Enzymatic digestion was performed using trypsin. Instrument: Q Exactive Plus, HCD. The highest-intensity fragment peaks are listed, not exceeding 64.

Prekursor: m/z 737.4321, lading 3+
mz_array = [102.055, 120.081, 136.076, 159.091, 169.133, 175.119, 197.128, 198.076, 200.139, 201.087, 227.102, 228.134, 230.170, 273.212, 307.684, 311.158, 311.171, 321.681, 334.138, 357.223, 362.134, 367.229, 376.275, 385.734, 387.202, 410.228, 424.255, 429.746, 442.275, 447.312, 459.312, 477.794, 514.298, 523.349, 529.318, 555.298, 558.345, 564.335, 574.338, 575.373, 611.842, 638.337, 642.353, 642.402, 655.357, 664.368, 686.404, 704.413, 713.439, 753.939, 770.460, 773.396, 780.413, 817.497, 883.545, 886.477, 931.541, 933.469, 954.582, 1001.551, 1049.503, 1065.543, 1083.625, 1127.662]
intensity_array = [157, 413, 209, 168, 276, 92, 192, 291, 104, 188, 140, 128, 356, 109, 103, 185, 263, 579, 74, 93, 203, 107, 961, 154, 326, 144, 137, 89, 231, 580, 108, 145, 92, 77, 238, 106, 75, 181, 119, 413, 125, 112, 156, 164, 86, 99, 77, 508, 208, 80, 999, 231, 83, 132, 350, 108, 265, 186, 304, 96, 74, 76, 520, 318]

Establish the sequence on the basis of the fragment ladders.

Precursor at m/z 737.4321 and 3+, hence neutral mass 2209.274 Da.

y ions read from the C-terminal end; the starting point is water plus a proton (19.018):
y1 376.275: +357.257 = K(+229.16)
y2 447.312: +71.037 = A
y3 575.373: +128.061 = Q
y4 704.413: +129.040 = E
y5 817.497: +113.084 = L/I
y6 931.541: +114.044 = N
y8 1127.662: +196.121 = a gap, perhaps P + V
Last y ion to MH+: 1082.62 = an unassigned stretch

b ions: N-terminus first, starting mass one proton (1.007):
b 529.318: +528.311 = a gap, perhaps L/I + W, after taking off the terminal +229.16
b 642.402: +113.084 = L/I
b 713.439: +71.037 = A
b 770.460: +57.021 = G
b 883.545: +113.085 = L/I
b 954.582: +71.037 = A
b 1083.625: +129.043 = E

These singly charged ions give only part of the sequence: (528.311 Da)LAGLAE(196.121 Da)NLEQAK(tmt). I and L are not distinguished.

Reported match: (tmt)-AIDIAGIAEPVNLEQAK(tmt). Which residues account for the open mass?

The gap of 528.311 is (tmt)-AID, calculated 528.311.
The gap of 196.121 is PV, calculated 196.121.
Calculated mass 2209.272 Da; observed 2209.274 Da.

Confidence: very high
Marked peaks: 102.055 = immonium E, 169.133 = internal PV-CO, 197.128 = internal PV, 200.139 = internal NL-CO, 201.087 = internal AE, 227.102 = internal EP, 228.134 = internal NL, 230.170 = tag ion, 273.212 = a(1), 311.171 = internal PVN, 376.275 = y(1), 424.255 = internal PVNL, 447.312 = y(2), 529.318 = b(3), 558.345 = y(3)-NH3, 564.335 = y(8)++, 575.373 = y(3), 642.402 = b(4), 664.368 = y(10)++, 686.404 = y(4)-H2O, 704.413 = y(4), 713.439 = b(5), 770.460 = b(6), 817.497 = y(5), 883.545 = b(7), 931.541 = y(6), 954.582 = b(8), 1083.625 = b(9), 1127.662 = y(8)